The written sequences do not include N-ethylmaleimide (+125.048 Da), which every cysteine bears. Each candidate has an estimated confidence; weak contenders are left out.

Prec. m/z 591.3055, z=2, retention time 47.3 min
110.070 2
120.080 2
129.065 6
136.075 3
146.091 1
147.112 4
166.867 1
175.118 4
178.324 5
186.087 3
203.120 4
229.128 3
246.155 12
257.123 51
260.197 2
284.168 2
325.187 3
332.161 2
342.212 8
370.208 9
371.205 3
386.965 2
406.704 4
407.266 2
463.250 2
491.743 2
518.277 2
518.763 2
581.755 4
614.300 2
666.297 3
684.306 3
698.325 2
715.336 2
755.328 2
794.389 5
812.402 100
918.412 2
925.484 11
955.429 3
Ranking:
1. AGQIPTGWSHK: high
PTMs: none
Calculated mass: 1180.5989 Da
Precursor error: -2.1 ppm
Bonds covered: 7 of 10
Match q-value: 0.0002
Peptide ends: one end was not made by the enzyme
Order not shown by the fragments: A1-G2, P5-T6, G7-W8
What each peak is: {"imm. H": 110.07, "b2": 129.07, "y1": 147.11, "int GQ": 186.09, "a3": 229.13, "b3": 257.12, "y2": 284.17, "a4": 342.21, "b4": 370.21, "y3": 371.21, "y7^2": 406.70, "y8^2": 463.25, "y9-H2O^2": 518.28, "y9-NH3^2": 518.76, "y5": 614.30, "int PTGWSH": 666.30, "y6-NH3": 698.33, "b8-NH3": 794.39, "y7": 812.40, "y8": 925.48}

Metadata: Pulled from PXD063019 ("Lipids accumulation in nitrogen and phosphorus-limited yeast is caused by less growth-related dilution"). Species listed for the study: Yarrowia lipolytica and Rhodotorula toruloides. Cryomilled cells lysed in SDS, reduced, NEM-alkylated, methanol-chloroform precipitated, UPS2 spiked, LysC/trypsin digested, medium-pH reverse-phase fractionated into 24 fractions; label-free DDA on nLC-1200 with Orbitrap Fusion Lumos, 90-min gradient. Peptides were produced with trypsin as the protease. Spectra were acquired by HCD fragmentation.